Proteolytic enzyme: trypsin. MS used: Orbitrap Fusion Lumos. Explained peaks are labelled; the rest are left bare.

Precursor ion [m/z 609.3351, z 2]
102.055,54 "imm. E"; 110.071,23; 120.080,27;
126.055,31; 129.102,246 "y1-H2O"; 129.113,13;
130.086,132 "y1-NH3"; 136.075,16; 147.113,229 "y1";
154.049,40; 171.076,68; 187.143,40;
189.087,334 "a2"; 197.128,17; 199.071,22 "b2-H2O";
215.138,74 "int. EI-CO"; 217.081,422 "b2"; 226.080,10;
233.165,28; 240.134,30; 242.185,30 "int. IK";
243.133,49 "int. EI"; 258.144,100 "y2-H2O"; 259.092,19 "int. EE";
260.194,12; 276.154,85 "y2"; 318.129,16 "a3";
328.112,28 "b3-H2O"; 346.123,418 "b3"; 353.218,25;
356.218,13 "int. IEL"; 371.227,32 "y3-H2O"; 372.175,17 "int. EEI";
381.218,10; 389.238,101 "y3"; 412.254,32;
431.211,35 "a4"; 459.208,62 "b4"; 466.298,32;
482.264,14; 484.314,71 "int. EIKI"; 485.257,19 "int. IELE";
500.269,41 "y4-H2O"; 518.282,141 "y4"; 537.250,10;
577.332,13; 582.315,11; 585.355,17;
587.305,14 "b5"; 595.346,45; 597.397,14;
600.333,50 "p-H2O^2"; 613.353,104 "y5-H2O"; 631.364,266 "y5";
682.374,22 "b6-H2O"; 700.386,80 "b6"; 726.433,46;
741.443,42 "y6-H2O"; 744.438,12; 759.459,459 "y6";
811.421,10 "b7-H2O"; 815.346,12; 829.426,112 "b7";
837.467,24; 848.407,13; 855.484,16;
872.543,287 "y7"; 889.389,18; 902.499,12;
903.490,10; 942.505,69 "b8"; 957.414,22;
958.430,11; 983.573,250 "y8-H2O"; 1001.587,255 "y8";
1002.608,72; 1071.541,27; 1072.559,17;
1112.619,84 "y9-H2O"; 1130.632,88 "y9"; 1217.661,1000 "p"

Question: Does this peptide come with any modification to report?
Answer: Modifications to report: none.

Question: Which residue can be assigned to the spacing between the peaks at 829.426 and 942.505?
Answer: That is a gap of 113.079, so it matches leucine or isoleucine (L/I) (residue mass 113.084).

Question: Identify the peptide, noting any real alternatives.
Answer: SEEIKIELEK 0.99

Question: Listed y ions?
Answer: y1, y2, y3, y4, y5, y6, y7, y8 and y9.

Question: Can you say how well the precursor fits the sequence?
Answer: The calculated value is m/z 609.3348, and the resulting error is +0.5 ppm.